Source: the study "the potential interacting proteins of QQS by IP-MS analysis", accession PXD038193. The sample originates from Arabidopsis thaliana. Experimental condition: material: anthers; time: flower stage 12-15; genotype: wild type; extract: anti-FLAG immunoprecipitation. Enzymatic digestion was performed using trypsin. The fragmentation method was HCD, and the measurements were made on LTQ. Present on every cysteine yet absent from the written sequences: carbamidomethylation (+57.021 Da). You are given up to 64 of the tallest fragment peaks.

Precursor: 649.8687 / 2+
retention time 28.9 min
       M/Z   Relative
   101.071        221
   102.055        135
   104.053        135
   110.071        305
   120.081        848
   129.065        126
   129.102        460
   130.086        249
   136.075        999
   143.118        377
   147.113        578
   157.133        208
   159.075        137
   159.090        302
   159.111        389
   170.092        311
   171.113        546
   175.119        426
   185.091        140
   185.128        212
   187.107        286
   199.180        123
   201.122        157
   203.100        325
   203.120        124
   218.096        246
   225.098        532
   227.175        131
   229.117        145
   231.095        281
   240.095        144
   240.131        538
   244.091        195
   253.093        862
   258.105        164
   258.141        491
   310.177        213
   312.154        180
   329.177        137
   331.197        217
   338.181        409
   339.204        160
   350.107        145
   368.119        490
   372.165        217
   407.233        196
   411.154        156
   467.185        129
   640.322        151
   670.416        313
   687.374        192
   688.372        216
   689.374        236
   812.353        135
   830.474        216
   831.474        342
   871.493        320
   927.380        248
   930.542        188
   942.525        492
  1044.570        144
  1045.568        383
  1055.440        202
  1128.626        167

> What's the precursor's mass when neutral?
First m/z − 1.00728, then × 2: 1297.723 Da.

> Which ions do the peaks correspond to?
147.113 is y1 +K; 670.416 is y6; 871.493 is y8 +SN; 942.525 is y9 +A; 1128.626 is y11 +SV; 171.113 is b2 +VA; 129.102 is y1-H2O; 130.086 is y1-NH3; 240.131 is b3-H2O; 339.204 is b4-H2O; 143.118 is a2; 312.154 is internal PVD

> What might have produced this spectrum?
#1 VASVASNPVDVIK - almost certain

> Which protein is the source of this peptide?
Mitochondrial uncoupling protein 4 (PUMP4, Q9SB52), residues 239 to 251 (shared; other genes: 2).

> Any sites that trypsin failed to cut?
There are none.